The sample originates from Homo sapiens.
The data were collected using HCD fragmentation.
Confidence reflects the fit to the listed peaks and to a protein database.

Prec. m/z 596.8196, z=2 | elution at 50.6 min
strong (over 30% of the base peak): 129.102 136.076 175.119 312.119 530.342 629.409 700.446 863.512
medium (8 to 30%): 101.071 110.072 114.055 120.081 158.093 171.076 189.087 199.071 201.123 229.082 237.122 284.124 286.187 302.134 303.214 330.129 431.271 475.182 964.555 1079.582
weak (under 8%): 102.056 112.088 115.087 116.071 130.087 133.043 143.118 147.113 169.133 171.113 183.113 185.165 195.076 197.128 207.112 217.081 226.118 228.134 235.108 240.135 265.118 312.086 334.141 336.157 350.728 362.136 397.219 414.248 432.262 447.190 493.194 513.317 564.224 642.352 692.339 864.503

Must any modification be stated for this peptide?
Yes. Modification entry: acetylation on the N-terminus.

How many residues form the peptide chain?
10 residues in total.

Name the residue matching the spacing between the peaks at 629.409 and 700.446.
It works out to 71.037, which fits alanine (A) (residue mass 71.037).

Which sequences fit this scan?
(ac)-ADTYAVVQKR
Confidence: confident, 99%
Other possibilities: none

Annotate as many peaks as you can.
101.071 imm(Q); 112.088 imm(R-NH3); 114.055 b1; 136.076 imm(Y); 143.118 int(AV-CO); 158.093 y1-NH3; 171.113 int(AV); 175.119 y1; 189.087 int(DT-CO); 199.071 int(DT-H2O); 207.112 int(YA-CO); 217.081 int(DT); 228.134 int(VQ); 229.082 b2; 235.108 int(YA); 237.122 int(TY-CO); 265.118 int(TY); 286.187 y2-NH3; 302.134 a3; 303.214 y2; 312.119 b3-H2O; 330.129 b3; 336.157 int(TYA); 350.728 y6^2; 414.248 y3-NH3; 431.271 y3; 432.262 y7^2; 475.182 b4-H2O; 493.194 b4; 513.317 y4-NH3; 530.342 y4; 564.224 b5; 629.409 y5; 700.446 y6; 863.512 y7; 964.555 y8; 1079.582 y9

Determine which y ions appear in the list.
y1, y2, y3, y4, y5, y6, y7, y8 and y9.

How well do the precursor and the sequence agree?
Error in ppm: -0.1 (calculated m/z 596.8197).

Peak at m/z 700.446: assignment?
At m/z 700.446 the ion is y6, which denotes the last 6 residues (AVVQKR), charge 1+.